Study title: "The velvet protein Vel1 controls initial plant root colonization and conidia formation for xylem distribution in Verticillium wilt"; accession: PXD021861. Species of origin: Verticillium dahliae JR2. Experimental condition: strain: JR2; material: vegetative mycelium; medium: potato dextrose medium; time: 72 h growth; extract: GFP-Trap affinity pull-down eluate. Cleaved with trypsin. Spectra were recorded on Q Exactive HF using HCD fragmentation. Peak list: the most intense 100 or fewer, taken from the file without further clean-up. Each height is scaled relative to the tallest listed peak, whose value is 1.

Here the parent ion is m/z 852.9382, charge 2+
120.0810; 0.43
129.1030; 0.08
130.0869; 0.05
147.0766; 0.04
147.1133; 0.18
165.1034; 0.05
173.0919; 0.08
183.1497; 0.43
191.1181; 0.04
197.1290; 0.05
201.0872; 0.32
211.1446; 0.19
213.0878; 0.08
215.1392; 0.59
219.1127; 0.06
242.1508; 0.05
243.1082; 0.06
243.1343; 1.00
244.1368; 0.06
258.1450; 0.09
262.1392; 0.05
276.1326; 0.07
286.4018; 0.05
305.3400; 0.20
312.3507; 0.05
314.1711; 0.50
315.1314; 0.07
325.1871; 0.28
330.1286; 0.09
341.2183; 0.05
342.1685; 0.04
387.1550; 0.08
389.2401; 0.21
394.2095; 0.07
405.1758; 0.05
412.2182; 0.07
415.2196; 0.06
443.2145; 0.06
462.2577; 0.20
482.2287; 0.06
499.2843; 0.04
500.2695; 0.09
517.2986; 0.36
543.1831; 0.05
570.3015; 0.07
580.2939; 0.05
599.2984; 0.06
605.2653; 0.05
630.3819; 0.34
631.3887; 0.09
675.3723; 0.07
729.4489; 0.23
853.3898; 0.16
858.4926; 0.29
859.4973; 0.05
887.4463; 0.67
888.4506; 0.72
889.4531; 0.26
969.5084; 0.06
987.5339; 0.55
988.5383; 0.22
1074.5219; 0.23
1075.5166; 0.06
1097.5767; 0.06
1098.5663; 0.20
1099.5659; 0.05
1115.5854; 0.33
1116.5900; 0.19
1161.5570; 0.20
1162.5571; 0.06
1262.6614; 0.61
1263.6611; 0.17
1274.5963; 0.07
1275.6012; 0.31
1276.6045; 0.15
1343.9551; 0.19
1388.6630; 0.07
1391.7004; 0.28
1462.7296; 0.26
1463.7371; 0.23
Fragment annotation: y1+ = 147.1133, y3+ = 389.2401, y4+ = 517.2986, y5+ = 630.3819, y6+ = 729.4489, y7+ = 858.4926, y8+ = 987.5339, y9+ = 1115.5854, y10+ = 1262.6614, y11+ = 1391.7004, y12+ = 1462.7296, b2+ = 243.1343, b3+ = 314.1711, b4+ = 443.2145, y1-H2O+ = 129.1030, y1-NH3+ = 130.0869, y2-H2O+ = 258.1450, y4-H2O+ = 499.2843, y4-NH3+ = 500.2695, y9-H2O+ = 1097.5767, y9-NH3+ = 1098.5663, a2+ = 215.1392, a4+ = 415.2196, int EA-CO = 173.0919, int EA = 201.0872, int LQ = 242.1508, int FQ = 276.1326, int EAE = 330.1286, int VLQ = 341.2183, int EFQ = 405.1758, imm. F = 120.0810, b2+ isotope = 244.1368, y5+ isotope = 631.3887, y7+ isotope = 859.4973, y8+ isotope = 988.5383, y9-NH3+ isotope = 1099.5659, y9+ isotope = 1116.5900, y10+ isotope = 1263.6611, y12+ isotope = 1463.7371
Interpretation: LEAEFQEEVLQLEK
Assignment confidence: 99%
Next best: -
Mods: none
Monoisotopic mass: 1703.8618 Da
Precursor error: +0.0 ppm
Matched intensity: 60%
Bonds covered: 11 of 13
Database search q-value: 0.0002
Observed mass: 1703.862 Da
Stretches of unproven order: L1-E2, L12-E13